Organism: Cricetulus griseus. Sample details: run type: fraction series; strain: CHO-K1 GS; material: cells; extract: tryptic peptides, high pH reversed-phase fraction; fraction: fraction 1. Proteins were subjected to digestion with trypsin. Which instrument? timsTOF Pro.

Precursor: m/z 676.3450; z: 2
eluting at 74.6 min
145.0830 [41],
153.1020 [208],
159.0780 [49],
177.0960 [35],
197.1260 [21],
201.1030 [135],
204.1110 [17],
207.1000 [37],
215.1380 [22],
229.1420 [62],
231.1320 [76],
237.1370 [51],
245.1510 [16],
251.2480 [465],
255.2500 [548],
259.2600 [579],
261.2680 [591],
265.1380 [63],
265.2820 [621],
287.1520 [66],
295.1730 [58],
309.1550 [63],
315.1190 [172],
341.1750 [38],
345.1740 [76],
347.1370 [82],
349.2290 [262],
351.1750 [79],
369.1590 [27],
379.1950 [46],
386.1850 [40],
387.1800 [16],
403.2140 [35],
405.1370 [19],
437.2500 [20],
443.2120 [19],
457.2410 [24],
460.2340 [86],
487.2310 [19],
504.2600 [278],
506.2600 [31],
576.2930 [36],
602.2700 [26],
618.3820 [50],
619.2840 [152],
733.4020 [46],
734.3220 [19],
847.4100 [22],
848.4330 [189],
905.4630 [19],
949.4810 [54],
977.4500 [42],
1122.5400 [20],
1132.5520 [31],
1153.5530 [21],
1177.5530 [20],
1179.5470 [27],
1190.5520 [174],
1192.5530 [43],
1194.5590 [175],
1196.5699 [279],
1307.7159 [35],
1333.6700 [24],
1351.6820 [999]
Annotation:
| m/z | ion |
|---|---|
| 386.19 | y3-NH3 |
| 403.21 | y3 |
| 487.23 | y4-NH3 |
| 504.26 | y4 |
| 602.27 | y5-NH3 |
| 618.38 | b3 |
| 619.28 | y5 |
| 733.40 | b4 |
| 734.32 | y6 |
| 847.41 | y7 |
| 848.43 | b5 |
| 949.48 | b6 |
| 1177.55 | b8 |
| 1351.68 | precursor |
Peptide: (tmtpro)-AELDDTPMR
How sure: 90%
Mods: a TMTpro tag on the N-terminus
Molecular formula: C50[13C]7H95N13[15N]2O20S
Mass error: -1.4 ppm
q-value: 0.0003
Protein: Splicing factor proline/glutamine rich (polypyrimidine tract binding protein associated) (Sfpq, A0A8C2LX33)
Species: Cricetulus griseus